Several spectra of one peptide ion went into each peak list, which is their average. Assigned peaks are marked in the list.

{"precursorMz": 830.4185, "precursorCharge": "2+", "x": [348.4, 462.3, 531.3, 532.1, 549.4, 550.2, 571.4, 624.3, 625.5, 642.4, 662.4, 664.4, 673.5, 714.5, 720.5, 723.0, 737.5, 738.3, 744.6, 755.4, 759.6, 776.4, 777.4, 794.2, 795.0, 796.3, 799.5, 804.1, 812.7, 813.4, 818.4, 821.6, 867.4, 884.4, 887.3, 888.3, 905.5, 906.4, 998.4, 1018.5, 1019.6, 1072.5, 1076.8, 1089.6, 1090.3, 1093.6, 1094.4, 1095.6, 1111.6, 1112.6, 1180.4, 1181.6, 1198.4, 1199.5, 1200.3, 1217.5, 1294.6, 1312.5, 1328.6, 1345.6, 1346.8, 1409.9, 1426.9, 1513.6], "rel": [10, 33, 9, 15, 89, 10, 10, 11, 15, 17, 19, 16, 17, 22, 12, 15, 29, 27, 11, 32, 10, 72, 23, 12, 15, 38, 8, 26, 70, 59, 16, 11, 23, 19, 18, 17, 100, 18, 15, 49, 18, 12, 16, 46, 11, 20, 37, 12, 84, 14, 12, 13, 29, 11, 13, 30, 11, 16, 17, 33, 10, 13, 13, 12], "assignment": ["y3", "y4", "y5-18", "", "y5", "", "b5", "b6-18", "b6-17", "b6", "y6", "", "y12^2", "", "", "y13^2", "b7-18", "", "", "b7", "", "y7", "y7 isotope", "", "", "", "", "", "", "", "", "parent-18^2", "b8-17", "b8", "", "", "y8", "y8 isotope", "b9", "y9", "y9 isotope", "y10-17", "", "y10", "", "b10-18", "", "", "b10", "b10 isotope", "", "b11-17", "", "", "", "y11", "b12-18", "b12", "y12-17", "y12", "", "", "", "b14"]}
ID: NTVQQAIENISNNSK
Confidence: confident
Mods: none; Chemical formula: C67H114N22O27; Explained intensity: 62%; Bond coverage: 12 of 14; Residues whose order the peaks leave open: N1-T2, N13-S14

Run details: The sample was taken from Schizosaccharomyces pombe. These are CID spectra. Fragment masses are of low resolution, good to about 0.5 m/z.